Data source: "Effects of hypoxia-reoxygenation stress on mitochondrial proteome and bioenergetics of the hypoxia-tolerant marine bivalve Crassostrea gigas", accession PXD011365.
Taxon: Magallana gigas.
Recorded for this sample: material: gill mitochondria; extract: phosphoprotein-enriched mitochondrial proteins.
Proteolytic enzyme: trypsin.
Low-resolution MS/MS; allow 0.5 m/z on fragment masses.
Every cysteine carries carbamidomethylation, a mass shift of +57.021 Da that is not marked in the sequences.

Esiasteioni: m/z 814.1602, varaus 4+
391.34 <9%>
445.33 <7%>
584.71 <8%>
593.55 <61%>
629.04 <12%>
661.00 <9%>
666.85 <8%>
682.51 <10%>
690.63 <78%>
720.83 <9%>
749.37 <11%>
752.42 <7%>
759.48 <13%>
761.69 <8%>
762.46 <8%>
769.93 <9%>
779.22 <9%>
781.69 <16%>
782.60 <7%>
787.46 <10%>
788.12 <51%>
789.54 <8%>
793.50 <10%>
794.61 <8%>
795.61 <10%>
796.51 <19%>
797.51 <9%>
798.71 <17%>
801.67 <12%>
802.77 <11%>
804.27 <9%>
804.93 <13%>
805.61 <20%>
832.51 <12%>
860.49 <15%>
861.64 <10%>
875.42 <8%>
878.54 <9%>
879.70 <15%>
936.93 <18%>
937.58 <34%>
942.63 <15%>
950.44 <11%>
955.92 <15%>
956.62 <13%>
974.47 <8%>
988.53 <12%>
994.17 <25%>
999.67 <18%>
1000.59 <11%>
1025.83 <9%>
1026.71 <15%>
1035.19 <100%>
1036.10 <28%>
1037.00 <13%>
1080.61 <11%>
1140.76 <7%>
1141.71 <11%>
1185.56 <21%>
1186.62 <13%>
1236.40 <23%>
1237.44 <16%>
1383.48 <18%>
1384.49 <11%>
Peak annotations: 445.33 is y4; 759.48 is y7 +SNL; 860.49 is y8 +T; 1185.56 is y11 +PDI; 593.55 is y11(2+); 999.67 is b17(2+); 666.85 is b17(3+); 1035.19 is b18(2+) +A; 690.63 is b18(3+); 937.58 is b25(3+); 994.17 is b27(3+) +GI; 796.51 is b7-17; 629.04 is y12(2+) or b16(3+); 942.63 is b8 or b16(2+); 797.51 is b7-17 M+1; 861.64 is y8 M+1; 1186.62 is y11 M+1
Proposed peptide: LTELLKDENHVYANNENAPDITSNLGIQK 90%
Modifications: none; Chemical formula: C140H225N39O50; Calculated mass: 3252.6262 Da; Precursor mass error: -4.5 ppm; Share of listed intensity explained: 44%; Bonds covered: 6 of 28; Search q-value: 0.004; Organism: Magallana gigas; Neutral mass: 3252.612 Da